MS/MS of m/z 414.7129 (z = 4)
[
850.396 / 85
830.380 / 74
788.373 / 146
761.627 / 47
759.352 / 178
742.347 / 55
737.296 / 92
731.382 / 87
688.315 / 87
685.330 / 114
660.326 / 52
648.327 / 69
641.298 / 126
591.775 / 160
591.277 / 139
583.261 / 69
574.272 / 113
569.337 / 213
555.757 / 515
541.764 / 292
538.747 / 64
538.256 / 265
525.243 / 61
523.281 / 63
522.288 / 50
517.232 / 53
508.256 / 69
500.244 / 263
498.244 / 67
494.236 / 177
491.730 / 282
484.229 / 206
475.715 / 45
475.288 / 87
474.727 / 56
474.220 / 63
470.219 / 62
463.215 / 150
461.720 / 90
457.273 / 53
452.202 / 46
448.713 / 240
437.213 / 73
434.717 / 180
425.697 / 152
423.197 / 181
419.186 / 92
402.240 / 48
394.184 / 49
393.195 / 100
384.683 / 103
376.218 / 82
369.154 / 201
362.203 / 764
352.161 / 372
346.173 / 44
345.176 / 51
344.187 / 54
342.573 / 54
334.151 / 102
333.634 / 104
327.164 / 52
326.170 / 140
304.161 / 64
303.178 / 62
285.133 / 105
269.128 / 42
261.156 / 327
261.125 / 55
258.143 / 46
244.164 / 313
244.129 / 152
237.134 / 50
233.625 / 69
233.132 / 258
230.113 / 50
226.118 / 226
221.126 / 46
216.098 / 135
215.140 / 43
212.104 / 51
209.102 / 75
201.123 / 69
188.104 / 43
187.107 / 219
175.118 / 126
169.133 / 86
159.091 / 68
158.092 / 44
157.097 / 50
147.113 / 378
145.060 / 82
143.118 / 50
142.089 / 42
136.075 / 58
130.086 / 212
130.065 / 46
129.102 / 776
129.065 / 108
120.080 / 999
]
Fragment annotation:
m/z 147.113: y1 +K
m/z 261.156: y2 +N
m/z 362.203: y3 +T
m/z 475.288: y4 +L
m/z 352.161: b3 +DVH
m/z 423.197: b4 +A
m/z 212.104: b4(2+)
m/z 494.236: b5 +A
m/z 641.298: b6 +F
m/z 788.373: b7 +F
m/z 463.215: b8(2+) +H
m/z 491.730: b9(2+) +G
m/z 555.757: b10(2+) +Q
m/z 591.277: b11(2+) +A
m/z 129.102: y1-H2O
m/z 130.086: y1-NH3
m/z 244.129: y2-NH3
m/z 345.176: y3-NH3
m/z 457.273: y4-H2O
m/z 334.151: b3-H2O
m/z 187.107: a2
m/z 394.184: int HGQA
m/z 120.080: immonium F
m/z 591.775: b11(2+) isotope
Peptide: DVHAAFFHGQALTNK, 99%
Monoisotopic mass: 1654.8216 Da
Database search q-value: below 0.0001
Protein: Ceruloplasmin (CP, P00450)
Protein's organism: Homo sapiens
Neutral mass: 1654.822 Da
Residues the ladder does not order: D1-H3

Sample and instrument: The sample derives from Homo sapiens. Sample details: material: L-PRF conditioned medium; extract: conditioned medium, 3 kDa ultrafiltration. The peptides come from proteins digested with trypsin. Spectra were acquired by HCD fragmentation; the instrument was LTQ Orbitrap Elite.